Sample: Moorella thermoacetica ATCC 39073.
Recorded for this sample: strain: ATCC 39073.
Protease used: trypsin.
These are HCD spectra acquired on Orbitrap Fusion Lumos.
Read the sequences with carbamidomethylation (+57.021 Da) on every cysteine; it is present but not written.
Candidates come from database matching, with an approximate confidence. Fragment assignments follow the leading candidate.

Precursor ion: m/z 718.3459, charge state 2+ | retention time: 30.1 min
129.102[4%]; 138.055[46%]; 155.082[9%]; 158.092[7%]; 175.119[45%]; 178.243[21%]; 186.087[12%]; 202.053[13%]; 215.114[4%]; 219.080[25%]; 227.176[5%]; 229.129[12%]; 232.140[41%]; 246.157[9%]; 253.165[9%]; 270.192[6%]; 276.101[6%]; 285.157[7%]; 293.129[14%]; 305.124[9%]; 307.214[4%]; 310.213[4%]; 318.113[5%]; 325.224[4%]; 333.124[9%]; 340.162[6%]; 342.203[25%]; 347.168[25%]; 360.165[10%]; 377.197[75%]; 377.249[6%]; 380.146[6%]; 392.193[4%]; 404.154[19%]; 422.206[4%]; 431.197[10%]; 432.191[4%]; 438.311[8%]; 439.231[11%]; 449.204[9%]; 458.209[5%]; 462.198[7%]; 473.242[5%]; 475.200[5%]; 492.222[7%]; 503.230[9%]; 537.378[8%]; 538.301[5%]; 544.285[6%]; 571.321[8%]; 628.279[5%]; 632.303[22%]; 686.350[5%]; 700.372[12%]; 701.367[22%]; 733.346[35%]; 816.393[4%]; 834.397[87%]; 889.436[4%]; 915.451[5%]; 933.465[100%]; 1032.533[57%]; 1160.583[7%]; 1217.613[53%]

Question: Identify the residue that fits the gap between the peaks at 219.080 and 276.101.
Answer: Difference 57.021, in line with glycine (G) (residue mass 57.021).

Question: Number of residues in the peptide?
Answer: Length: 14 residues.

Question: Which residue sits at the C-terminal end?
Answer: Arginine (R)

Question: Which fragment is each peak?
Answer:
175.119,y1 +R
232.140,y2 +G
347.168,y3 +D
462.198,y4 +D
632.303,y6 +GI
733.346,y7 +T
834.397,y8 +T
933.465,y9 +V
1032.533,y10 +V
1160.583,y11 +Q
1217.613,y12 +G
219.080,b2 +AM[+15.9949]
276.101,b3 +G
503.230,b5 +QV
158.092,y1-NH3
215.114,y2-NH3
915.451,y9-H2O
155.082,b2-CH4SO
340.162,b4-CH4SO
439.231,b5-CH4SO
538.301,b6-CH4SO
686.350,precursor-CH4SO²⁺
186.087,internal-GQ
285.157,internal-GQV
333.124,internal-M[+15.9949]GQ
432.191,internal-M[+15.9949]GQV

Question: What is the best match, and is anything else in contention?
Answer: AM[+15.9949]GQVVTTGIDDGR
ID confidence: almost certain